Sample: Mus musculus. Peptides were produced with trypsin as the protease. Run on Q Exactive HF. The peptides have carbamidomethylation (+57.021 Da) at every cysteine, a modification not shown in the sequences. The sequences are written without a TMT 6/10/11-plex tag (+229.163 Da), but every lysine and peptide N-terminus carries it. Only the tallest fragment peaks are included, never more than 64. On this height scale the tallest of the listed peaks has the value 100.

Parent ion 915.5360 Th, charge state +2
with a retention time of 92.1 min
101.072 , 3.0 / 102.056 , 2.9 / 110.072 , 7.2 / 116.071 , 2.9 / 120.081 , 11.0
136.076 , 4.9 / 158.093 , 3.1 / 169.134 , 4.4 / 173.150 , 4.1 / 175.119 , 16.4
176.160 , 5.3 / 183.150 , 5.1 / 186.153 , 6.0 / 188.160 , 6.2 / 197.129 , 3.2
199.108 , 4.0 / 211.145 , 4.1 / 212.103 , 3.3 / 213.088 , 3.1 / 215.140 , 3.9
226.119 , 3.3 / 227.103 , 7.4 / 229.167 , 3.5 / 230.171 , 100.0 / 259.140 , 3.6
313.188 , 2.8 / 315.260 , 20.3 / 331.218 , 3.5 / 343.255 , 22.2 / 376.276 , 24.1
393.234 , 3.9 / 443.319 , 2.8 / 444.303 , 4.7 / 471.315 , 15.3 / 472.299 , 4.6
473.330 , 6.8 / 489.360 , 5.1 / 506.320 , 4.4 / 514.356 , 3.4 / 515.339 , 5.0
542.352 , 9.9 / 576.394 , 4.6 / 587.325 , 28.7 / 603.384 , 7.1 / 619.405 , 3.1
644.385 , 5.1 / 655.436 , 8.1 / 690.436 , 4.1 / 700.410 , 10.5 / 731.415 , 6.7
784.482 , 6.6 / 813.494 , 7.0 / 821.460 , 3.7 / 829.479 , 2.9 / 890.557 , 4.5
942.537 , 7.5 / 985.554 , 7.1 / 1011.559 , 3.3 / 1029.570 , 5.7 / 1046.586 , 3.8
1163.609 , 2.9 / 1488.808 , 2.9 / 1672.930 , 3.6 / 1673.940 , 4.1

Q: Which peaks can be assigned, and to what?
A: Q immonium 101.07, E immonium 102.06, y1-NH3 158.09, y1 175.12, intact tag 230.17, y2-NH3 259.14, int. QAL 313.19, a1 315.26, b1 343.26, a2 443.32, b2 471.32, a3 514.36, b3 542.35, y5 603.38, b4 655.44, b5 784.48, y8-NH3 942.54, b7 985.55, y9 1046.59

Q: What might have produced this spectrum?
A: IQALESNLETLLTR
Certainty: 99%